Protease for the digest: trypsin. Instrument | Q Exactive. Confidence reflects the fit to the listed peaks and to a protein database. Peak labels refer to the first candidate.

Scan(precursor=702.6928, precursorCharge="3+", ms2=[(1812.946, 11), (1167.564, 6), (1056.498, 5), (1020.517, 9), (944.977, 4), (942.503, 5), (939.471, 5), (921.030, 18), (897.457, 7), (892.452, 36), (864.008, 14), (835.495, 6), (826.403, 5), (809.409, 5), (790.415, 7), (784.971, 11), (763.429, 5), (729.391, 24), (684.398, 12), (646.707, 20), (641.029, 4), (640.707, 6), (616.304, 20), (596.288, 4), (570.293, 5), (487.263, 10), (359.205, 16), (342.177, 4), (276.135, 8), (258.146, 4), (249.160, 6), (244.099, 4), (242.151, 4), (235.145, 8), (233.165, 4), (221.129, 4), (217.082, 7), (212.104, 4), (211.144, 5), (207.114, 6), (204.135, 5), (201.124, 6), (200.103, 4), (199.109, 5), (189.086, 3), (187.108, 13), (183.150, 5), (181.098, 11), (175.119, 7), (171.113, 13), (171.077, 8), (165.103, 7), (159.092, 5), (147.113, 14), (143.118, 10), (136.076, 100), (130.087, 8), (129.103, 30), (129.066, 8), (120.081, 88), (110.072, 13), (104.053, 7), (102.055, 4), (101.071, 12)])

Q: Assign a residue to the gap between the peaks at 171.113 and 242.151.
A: Observed 71.038, residue mass 71.037, matched to alanine (A).

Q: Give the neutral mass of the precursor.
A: Using (m/z − 1.00728) × 3, the mass is 2105.057 Da.

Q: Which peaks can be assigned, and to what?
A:
y3 +PRS: 359.205
y4 +Q: 487.263
y5 +E: 616.304
y6 +L: 729.391
y7 +Y: 892.452
y8 +Q: 1020.517
y9 +F: 1167.564
b2 +GI: 171.113
b3 +A: 242.151
b9: 826.403
y3-NH3: 342.177
a2: 143.118
int AQ: 200.103
int FQ: 276.135
Imm-Q: 101.071
Imm-E: 102.055
Imm-F: 120.081
Imm-Y: 136.076

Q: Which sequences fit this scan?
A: GIAQQGGDVIFQYLEQPRS
Confidence in the match: 0.99

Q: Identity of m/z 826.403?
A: The ion b9 accounts for m/z 826.403: the first 9 residues (GIAQQGGDV), charge 1+.